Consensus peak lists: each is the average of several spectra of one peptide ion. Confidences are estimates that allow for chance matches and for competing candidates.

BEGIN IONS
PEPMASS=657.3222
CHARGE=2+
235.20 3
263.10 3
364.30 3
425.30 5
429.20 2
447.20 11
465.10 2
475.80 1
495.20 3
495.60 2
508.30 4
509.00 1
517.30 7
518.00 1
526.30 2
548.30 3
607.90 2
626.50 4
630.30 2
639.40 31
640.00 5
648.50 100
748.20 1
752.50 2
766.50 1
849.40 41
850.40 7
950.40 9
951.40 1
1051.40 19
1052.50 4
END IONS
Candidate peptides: {"VYTTPGFSEQGK": 0.99}
Mods: none
Chemical formula: C59H88N14O20
Calculated mass: 1312.6299 Da
Organism: Schizosaccharomyces pombe
Peak labels:
235.20	a(2)
263.10	b(2)
364.30	b(3)
425.30	y(8)++
447.20	b(4)-H2O
465.10	b(4)
517.30	y(10)-H2O++
526.30	y(10)++
548.30	y(5)
648.50	precursor-H2O++
849.40	y(8)
850.40	y(8) iso1
950.40	y(9)
951.40	y(9) iso1
1051.40	y(10)
1052.50	y(10) iso1

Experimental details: Organism(s): Schizosaccharomyces pombe. Fragmentation type: CID. Low-resolution MS/MS; allow 0.5 m/z on fragment masses.